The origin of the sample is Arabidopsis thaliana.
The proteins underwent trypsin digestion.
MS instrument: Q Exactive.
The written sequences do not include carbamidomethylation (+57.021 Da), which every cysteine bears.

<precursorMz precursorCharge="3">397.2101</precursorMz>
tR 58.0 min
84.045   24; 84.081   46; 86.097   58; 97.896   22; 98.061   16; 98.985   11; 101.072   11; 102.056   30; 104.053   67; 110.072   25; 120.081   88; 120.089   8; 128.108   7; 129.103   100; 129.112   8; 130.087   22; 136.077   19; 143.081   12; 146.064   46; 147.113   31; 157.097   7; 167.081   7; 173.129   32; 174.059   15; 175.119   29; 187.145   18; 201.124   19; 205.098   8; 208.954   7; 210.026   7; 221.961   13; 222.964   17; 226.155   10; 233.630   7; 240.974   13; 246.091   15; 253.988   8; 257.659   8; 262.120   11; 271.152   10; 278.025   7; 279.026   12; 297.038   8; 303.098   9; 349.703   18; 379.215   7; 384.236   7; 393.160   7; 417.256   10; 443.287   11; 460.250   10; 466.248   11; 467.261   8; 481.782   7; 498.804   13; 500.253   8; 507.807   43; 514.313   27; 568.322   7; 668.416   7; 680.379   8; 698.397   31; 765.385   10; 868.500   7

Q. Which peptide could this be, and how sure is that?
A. FGGMVPSPGGRK [99%]

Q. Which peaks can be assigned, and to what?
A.
84.081	imm K-NH3
104.053	imm M
120.081	imm F
129.103	y1-H2O
130.087	y1-NH3
147.113	y1
205.098	b2
246.091	internal-GGM
257.659	y5++
262.120	b3
271.152	internal-GGR
349.703	y7++
393.160	b4
417.256	y4
514.313	y5
680.379	y7-H2O
698.397	y7

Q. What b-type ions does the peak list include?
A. b2, b3 and b4.